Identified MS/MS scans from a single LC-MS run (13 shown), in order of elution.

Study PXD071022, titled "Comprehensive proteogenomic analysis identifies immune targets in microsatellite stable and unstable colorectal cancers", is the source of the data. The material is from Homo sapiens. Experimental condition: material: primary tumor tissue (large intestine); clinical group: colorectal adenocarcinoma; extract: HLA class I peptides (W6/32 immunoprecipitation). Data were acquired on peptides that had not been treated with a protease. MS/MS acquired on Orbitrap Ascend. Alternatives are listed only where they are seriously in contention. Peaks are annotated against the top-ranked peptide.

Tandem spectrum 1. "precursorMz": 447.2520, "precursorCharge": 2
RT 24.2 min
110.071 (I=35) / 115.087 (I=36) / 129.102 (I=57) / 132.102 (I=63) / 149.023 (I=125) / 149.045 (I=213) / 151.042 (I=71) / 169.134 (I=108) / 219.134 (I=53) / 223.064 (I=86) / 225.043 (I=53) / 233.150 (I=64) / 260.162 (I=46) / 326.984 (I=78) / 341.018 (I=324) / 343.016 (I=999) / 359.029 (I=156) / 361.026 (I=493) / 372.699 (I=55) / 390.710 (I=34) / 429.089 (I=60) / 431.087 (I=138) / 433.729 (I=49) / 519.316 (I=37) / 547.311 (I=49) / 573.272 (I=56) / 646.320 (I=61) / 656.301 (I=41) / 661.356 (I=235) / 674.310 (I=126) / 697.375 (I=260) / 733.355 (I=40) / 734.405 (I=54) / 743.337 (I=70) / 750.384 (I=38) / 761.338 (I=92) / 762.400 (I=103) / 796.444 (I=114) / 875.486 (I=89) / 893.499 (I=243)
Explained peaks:
  132.102 y(1) +L
  233.150 y(2) +T
  697.375 y(6)
  796.444 y(7) +V
  661.356 b(6)
  762.400 b(7) +T
  372.699 b(7)-18^2+
  169.134 a(2)
  734.405 a(7)
  893.499 prec
  110.071 imm H
Proposed peptides:
* PVNGRHTL	good
Chemical formula: C38H64N14O11; Matched intensity: 26%; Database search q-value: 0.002; Measured neutral mass: 892.489 Da

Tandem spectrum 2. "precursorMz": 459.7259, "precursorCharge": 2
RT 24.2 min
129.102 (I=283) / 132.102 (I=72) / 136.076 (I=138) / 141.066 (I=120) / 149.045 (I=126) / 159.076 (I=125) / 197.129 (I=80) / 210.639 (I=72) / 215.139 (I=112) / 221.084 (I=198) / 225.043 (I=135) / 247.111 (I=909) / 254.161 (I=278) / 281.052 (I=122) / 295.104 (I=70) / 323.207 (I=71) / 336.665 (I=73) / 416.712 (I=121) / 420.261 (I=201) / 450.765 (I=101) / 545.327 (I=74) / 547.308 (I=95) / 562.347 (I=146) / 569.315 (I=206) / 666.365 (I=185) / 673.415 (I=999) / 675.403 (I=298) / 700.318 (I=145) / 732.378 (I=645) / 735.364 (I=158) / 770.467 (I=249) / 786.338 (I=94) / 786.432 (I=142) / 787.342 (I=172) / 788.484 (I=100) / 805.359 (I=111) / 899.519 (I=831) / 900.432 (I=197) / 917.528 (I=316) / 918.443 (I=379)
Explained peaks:
  132.102 y(1) +L
  569.315 y(5)
  732.378 y(6) +Y
  700.318 b(6)
  787.342 b(7) +S
  159.076 a(2)
  918.443 prec
  136.076 imm Y
Proposed peptides:
* GEYGRHSL	firm
Chemical formula: C39H59N13O13; Matched intensity: 21%; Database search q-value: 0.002; Measured neutral mass: 917.437 Da

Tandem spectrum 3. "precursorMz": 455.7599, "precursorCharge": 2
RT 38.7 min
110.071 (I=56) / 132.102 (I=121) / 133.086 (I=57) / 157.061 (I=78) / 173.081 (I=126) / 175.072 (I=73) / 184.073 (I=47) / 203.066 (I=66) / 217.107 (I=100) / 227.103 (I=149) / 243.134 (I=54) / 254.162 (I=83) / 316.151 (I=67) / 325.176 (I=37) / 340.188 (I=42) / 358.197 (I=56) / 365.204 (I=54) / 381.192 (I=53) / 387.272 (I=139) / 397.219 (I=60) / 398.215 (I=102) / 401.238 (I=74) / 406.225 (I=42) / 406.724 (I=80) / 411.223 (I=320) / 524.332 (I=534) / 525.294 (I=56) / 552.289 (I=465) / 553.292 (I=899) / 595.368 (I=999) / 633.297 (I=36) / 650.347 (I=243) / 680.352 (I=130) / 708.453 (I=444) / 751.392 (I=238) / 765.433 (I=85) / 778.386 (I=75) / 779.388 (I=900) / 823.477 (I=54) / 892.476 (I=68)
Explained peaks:
  387.272 y(3) +RIV
  524.332 y(4) +H
  595.368 y(5) +A
  708.453 y(6) +I
  823.477 y(7) +D
  203.066 b(2) +SD
  316.151 b(3) +I
  680.352 b(6) +AHR
  397.219 b(7)^2+ +I
  175.072 a(2)
  365.204 internal AHR
  110.071 imm H
Proposed peptides:
* SDIAHRIV	firm
Chemical formula: C39H67N13O12; Matched intensity: 36%; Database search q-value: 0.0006; Measured neutral mass: 909.505 Da
Probably mixed in: RPSGPGPEL [z=2] - y(1) 132.102, b(2) 254.162, y(3) 358.197, b(4) 398.215, b(6) 552.289, b(8) 778.386

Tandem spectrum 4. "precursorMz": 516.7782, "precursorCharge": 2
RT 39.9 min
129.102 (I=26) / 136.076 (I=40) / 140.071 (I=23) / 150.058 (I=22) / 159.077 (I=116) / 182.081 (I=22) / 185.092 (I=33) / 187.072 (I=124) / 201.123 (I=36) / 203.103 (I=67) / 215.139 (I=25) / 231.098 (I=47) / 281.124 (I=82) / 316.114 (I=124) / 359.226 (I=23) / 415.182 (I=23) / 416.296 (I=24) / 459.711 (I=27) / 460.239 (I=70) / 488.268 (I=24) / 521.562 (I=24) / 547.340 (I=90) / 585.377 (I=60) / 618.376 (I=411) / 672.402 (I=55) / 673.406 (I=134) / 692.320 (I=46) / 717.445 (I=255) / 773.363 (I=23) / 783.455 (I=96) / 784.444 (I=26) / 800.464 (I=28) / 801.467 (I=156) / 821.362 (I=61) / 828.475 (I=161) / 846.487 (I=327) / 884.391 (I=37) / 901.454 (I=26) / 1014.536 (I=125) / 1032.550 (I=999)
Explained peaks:
  416.296 y(3) +RKL
  547.340 y(4) +M
  618.376 y(5) +A
  717.445 y(6) +V
  359.226 y(6)^2+
  846.487 y(7) +E
  488.268 y(8)^2+ +E
  187.072 b(2) +GE
  316.114 b(3) +E
  415.182 b(4) +V
  773.363 b(7) +AMR
  901.454 b(8) +K
  828.475 y(7)-18
  159.077 a(2)
  1032.550 prec
Proposed peptides:
* GEEVAMRKL	firm
Chemical formula: C43H77N13O14S; Matched intensity: 67%; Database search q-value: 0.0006; Measured neutral mass: 1031.542 Da

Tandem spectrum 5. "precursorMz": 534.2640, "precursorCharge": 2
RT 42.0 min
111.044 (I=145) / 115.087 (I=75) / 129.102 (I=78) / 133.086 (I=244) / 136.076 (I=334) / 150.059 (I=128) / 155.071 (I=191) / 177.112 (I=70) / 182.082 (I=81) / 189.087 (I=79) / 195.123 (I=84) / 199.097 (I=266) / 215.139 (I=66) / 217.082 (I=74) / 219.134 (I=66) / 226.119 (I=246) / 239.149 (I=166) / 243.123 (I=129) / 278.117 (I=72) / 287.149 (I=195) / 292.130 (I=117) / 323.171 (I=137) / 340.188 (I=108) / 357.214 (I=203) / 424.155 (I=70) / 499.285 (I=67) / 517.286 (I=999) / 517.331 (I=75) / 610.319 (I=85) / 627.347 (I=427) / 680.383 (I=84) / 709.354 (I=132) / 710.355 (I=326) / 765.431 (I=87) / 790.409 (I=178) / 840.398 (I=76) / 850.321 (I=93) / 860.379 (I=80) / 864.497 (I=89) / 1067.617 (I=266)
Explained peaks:
  150.059 y(1) +M
  278.117 y(2) +Q
  499.285 b(5)
  627.347 b(6) +Q
  790.409 b(7) +Y
  424.155 y(3)-17
  610.319 b(6)-17
  136.076 imm Y
Proposed peptides:
* KEAVAQYQM	firm
Chemical formula: C46H74N12O15S; Matched intensity: 21%; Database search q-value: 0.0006; Measured neutral mass: 1066.513 Da

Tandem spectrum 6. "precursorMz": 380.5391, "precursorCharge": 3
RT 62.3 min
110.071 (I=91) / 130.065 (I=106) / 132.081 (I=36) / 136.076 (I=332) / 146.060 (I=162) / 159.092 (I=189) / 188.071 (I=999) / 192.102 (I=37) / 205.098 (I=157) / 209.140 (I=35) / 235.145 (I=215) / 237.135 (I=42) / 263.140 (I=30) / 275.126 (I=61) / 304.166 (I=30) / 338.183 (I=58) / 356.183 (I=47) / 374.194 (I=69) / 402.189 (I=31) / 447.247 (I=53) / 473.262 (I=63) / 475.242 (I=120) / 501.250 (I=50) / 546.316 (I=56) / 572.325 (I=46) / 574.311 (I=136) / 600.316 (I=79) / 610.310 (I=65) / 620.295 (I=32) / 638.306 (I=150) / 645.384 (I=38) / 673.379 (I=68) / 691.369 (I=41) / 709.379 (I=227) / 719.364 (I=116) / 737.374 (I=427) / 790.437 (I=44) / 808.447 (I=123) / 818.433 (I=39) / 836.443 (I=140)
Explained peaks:
  205.098 y(1) +W
  304.166 y(2) +V
  263.140 b(2) +VY
  600.316 b(5) +TVH
  737.374 b(6) +H
  836.443 b(7) +V
  719.364 b(6)-18
  818.433 b(7)-18
  235.145 a(2)
  709.379 a(6)
  808.447 a(7)
  338.183 internal TVH
  374.194 internal VHH
  473.262 internal VHHV
  475.242 internal TVHH
  501.250 internal YTVH
  110.071 imm H
  136.076 imm Y
  159.092 imm W
Proposed peptides:
* VYTVHHVVW	good
Chemical formula: C56H78N14O12; Matched intensity: 53%; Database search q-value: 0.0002; Measured neutral mass: 1138.595 Da

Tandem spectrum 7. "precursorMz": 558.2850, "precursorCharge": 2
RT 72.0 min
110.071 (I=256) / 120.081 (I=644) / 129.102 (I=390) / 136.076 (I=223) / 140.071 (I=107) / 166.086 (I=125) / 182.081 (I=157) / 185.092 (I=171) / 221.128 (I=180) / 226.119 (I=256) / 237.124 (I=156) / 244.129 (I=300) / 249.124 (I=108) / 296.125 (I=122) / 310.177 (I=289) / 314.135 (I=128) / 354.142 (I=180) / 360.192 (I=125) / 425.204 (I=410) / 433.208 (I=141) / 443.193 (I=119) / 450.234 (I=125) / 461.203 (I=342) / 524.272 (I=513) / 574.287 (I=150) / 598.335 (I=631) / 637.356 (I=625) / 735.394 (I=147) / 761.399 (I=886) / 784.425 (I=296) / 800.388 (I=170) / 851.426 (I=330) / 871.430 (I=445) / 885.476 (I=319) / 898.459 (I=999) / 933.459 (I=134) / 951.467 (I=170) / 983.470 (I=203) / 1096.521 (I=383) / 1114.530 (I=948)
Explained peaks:
  182.081 y(1) +Y
  310.177 y(2) +K
  425.204 y(3) +D
  524.272 y(4) +V
  637.356 y(5) +L
  784.425 y(6) +F
  885.476 y(7) +T
  314.135 b(3)-18
  461.203 b(4)-18
  574.287 b(5)-18
  120.081 imm F
  136.076 imm Y
Proposed peptides:
* ETTFLVDKY	firm
Chemical formula: C52H78N10O17; Matched intensity: 33%; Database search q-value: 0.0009; Measured neutral mass: 1114.555 Da
Probably mixed in: TDHYFLRY [z=2] - b(3) 354.142, y(4) 598.335, y(5) 761.399, y(6) 898.459, b(7) 933.459

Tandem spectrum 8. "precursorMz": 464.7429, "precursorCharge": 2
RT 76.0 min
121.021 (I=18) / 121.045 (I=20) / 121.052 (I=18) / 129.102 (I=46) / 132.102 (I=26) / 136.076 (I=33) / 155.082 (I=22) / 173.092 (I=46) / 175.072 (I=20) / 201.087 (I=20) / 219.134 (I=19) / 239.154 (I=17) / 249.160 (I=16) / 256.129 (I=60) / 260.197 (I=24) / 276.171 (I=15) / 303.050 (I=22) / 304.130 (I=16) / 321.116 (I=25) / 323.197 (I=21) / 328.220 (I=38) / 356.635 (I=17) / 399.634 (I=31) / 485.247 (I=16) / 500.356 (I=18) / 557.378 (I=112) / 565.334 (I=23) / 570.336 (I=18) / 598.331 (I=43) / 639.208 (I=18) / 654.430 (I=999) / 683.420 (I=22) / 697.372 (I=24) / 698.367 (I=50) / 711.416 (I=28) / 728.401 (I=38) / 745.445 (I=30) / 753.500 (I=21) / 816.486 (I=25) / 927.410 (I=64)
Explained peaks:
  132.102 y(1) +L
  260.197 y(2) +K
  565.334 y(5) +SAF
  728.401 y(6) +Y
  201.087 b(2) +AE
  173.092 a(2)
  136.076 imm Y
Proposed peptides:
* AEYSAFKL	good
Chemical formula: C44H65N9O13; Matched intensity: 10%; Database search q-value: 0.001; Measured neutral mass: 927.471 Da

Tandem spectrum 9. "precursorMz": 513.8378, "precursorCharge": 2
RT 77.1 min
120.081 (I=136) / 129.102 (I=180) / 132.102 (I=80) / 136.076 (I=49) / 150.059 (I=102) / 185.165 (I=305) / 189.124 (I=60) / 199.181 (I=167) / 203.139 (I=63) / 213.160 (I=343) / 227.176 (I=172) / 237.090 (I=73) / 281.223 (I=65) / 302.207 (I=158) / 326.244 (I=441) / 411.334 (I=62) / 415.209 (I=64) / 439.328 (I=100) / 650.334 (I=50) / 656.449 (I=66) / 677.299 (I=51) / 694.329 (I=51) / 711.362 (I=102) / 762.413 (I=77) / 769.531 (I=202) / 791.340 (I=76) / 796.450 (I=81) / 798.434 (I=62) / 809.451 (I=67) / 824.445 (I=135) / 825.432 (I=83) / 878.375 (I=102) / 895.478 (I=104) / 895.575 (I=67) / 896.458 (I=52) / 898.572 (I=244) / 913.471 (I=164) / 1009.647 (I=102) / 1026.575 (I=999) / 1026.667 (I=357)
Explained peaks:
  132.102 y(1) +L
  203.139 y(2) +A
  656.449 y(6)
  769.531 y(7) +I
  898.572 y(8) +E
  895.575 b(8)
  1026.667 prec
Proposed peptides:
* KEIARLLAL	good
Chemical formula: C47H87N13O12; Matched intensity: 18%; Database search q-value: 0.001; Measured neutral mass: 1025.661 Da

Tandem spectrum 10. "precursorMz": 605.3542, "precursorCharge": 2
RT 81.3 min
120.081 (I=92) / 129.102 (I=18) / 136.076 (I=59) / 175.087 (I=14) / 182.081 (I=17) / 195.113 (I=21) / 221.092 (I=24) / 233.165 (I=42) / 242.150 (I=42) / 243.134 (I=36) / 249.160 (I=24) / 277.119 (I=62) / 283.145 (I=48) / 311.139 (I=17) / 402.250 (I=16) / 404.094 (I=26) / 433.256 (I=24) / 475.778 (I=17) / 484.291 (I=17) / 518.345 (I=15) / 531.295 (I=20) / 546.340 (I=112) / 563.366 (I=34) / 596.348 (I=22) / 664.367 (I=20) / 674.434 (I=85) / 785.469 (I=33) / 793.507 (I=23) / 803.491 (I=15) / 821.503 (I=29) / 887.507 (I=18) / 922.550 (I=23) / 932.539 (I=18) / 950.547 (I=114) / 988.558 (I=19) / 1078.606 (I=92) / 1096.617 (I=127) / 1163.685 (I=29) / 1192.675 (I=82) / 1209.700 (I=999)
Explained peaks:
  664.367 y(5)
  433.256 b(3) +RYL
  546.340 b(4) +L
  674.434 b(5) +K
  821.503 b(6) +F
  950.547 b(7) +E
  475.778 b(7)^2+
  1078.606 b(8) +Q
  242.150 y(2)-18
  243.134 y(2)-17
  803.491 b(6)-18
  402.250 b(6)-18^2+
  932.539 b(7)-18
  531.295 b(8)-17^2+
  518.345 a(4)
  793.507 a(6)
  922.550 a(7)
  596.348 prec-18^2+
  1209.700 prec
  120.081 imm F
  136.076 imm Y
Proposed peptides:
* RYLLKFEQI	firm
Chemical formula: C58H92N14O14; Matched intensity: 74%; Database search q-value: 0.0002; Measured neutral mass: 1208.694 Da

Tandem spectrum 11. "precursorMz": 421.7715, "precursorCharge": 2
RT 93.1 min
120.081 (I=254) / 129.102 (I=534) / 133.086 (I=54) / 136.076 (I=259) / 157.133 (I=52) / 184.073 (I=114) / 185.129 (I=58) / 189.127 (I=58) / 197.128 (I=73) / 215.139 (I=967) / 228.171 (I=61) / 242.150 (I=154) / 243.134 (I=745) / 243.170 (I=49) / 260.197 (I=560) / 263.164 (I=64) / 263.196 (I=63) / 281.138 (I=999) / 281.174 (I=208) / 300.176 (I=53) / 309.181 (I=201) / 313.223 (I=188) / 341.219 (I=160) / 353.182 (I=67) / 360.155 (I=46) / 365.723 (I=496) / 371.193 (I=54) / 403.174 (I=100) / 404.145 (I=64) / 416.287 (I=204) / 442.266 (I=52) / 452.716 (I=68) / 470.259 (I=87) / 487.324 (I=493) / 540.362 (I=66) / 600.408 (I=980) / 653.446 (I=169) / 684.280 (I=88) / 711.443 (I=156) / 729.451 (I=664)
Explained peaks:
  260.197 y(2) +KL
  416.287 y(4) +GV
  487.324 y(5) +A
  600.408 y(6) +I
  729.451 y(7) +E
  243.134 b(2) +IE
  711.443 b(7)
  243.170 y(2)-17
  215.139 a(2)
  157.133 internal IA-28
  185.129 internal IA
  228.171 internal VK
  242.150 internal IAG
  341.219 internal IAGV
  371.193 internal EIAG
Proposed peptides:
* IEIAGVKL	good
Chemical formula: C39H71N9O11; Matched intensity: 55%; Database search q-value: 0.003; Measured neutral mass: 841.528 Da

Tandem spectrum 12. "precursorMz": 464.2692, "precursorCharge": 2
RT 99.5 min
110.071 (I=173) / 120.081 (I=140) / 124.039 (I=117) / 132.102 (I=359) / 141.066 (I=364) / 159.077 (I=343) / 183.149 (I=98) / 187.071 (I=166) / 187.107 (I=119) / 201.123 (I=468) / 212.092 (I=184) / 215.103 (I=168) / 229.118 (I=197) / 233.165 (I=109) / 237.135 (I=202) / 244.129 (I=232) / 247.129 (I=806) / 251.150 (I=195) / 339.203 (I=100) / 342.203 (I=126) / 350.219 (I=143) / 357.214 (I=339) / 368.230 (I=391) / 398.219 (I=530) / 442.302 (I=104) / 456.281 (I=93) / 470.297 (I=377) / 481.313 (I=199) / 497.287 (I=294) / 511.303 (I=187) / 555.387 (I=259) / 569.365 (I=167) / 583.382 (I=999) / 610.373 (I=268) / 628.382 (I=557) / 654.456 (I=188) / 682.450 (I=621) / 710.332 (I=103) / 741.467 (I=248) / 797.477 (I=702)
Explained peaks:
  132.102 y(1) +L
  368.230 y(3) +HV
  481.313 y(4) +L
  628.382 y(5) +F
  741.467 y(6) +I
  187.071 b(2) +GE
  350.219 y(3)-18
  159.077 a(2)
  398.219 internal FLH
  497.287 internal FLHV
  511.303 internal IFLH
  110.071 imm H
  120.081 imm F
Proposed peptides:
* GEIFLHVL	firm
Chemical formula: C45H70N10O11; Matched intensity: 33%; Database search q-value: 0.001; Measured neutral mass: 926.524 Da

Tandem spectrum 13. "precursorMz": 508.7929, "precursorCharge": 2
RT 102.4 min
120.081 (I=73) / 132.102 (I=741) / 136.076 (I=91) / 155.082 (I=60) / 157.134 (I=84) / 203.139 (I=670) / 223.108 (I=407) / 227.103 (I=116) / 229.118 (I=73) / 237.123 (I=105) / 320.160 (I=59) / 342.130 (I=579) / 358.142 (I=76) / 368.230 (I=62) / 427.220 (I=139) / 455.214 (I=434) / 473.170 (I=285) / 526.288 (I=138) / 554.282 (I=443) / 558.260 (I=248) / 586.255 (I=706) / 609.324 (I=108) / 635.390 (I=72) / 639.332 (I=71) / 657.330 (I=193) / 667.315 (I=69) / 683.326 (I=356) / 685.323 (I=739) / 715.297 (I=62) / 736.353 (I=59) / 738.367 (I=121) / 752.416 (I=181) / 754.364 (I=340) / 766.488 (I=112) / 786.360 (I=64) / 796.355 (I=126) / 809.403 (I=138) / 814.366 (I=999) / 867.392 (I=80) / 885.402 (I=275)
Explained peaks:
  132.102 y(1) +L
  368.230 y(3) +HV
  766.488 y(7)
  223.108 a(2)
  136.076 imm Y
Proposed peptides:
* SYATLLHVL	good
Chemical formula: C48H77N11O13; Matched intensity: 14%; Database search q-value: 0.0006; Measured neutral mass: 1015.571 Da
Probably mixed in: MPEDLVEAL [z=2] - y(2) 203.139, b(3) 358.142, b(4) 473.170, b(5) 586.255, b(6) 685.323, b(7) 814.366, b(8) 885.402